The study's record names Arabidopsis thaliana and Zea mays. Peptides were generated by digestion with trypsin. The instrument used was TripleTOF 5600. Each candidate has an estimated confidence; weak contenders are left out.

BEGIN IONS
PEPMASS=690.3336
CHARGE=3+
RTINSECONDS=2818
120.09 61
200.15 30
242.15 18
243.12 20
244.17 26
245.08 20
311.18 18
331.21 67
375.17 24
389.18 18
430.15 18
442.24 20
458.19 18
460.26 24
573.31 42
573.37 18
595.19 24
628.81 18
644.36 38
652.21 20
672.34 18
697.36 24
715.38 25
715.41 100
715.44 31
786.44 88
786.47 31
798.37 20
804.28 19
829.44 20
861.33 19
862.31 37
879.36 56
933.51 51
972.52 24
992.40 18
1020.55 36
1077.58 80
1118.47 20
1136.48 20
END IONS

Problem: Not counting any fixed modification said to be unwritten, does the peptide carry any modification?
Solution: Yes. The peptide carries the following: oxidation on M3 and oxidation on M5.

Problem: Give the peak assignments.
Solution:
- y2, 244.17
- y3, 331.21
- y4, 460.26
- y5, 573.31
- y6, 644.36
- y7, 715.41
- y8, 786.44
- y9, 933.51
- y10, 1020.55
- y11, 1077.58
- b3, 375.17
- b8, 879.36
- b9, 992.40
- b11, 1136.48
- y4-H2O, 442.24
- y7-H2O, 697.36
- b7-H2O, 804.28
- b8-H2O, 861.33
- b8-NH3, 862.31
- b11-H2O, 1118.47
- int AGL, 242.15
- immonium F, 120.09

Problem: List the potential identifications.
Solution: NIM(ox)DM(ox)NAGLGSFAAALESPK
ID confidence: confident, 99%